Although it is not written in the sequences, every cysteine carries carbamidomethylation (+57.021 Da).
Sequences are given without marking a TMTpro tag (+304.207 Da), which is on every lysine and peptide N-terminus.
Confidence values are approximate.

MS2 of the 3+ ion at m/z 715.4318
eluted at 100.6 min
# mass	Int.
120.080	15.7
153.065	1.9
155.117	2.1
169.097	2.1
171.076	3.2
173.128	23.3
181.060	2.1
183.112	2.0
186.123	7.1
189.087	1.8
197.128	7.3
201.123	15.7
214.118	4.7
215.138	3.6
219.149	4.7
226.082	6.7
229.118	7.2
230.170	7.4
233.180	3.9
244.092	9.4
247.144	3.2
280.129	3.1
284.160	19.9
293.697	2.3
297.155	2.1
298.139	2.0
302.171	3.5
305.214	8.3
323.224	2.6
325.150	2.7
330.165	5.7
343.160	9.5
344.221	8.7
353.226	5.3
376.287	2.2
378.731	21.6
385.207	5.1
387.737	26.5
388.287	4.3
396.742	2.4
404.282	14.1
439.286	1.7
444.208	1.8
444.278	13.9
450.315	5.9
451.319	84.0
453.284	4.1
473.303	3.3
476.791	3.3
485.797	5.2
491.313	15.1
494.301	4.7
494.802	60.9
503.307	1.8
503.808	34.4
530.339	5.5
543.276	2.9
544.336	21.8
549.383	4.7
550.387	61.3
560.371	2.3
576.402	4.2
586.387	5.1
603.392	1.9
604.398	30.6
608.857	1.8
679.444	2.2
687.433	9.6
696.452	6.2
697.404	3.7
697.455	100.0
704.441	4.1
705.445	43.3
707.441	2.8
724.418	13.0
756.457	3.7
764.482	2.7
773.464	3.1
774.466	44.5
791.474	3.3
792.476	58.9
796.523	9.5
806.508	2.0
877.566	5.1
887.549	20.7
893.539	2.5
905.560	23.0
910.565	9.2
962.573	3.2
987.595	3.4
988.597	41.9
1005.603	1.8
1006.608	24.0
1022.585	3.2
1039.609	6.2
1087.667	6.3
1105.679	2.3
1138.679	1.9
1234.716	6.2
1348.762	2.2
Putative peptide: VSITSITVENVFVK, 99%
Modifications: only the fixed ones; Chemical formula: C86[13C]14H168N18[15N]4O28; Calculated monoisotopic mass: 2143.2750 Da; Explained intensity: 71%; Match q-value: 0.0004; Species: Homo sapiens; Observed mass: 2143.274 Da; Residues the ladder does not order: none
Peak annotations: 451.32 -> y1, 550.39 -> y2, 697.46 -> y3, 796.52 -> y4, 910.57 -> y5, 1039.61 -> y6, 1138.68 -> y7, 404.28 -> b1, 491.31 -> b2, 604.40 -> b3, 705.45 -> b4, 792.48 -> b5, 905.56 -> b6, 1006.61 -> b7, 1105.68 -> b8, 1234.72 -> b9, 1348.76 -> b10, 679.44 -> y3-H2O, 893.54 -> y5-NH3, 1022.59 -> y6-NH3, 473.30 -> b2-H2O, 586.39 -> b3-H2O, 687.43 -> b4-H2O, 774.47 -> b5-H2O, 887.55 -> b6-H2O, 988.60 -> b7-H2O, 1087.67 -> b8-H2O, 376.29 -> a1, 576.40 -> a3, 764.48 -> a5, 877.57 -> a6, 171.08 -> int(TS-H2O), 173.13 -> int(SI-CO), 183.11 -> int(SI-H2O), 186.12 -> int(NV-CO), 189.09 -> int(TS), 197.13 -> int(IT-H2O), 201.12 -> int(SI), 214.12 -> int(NV), 215.14 -> int(IT), 219.15 -> int(VF-CO), 226.08 -> int(EN-H2O), 229.12 -> int(VE), 244.09 -> int(EN), 247.14 -> int(VF), 284.16 -> int(SIT-H2O), 302.17 -> int(SIT), 325.15 -> int(VEN-H2O), 330.17 -> int(TVE), 343.16 -> int(VEN), 444.21 -> int(TVEN), 120.08 -> imm(F), 305.21 -> intact tag

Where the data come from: Organism of origin: Homo sapiens. Proteolysis was carried out with trypsin. MS instrument: Orbitrap Exploris 480 | fragmentation: HCD.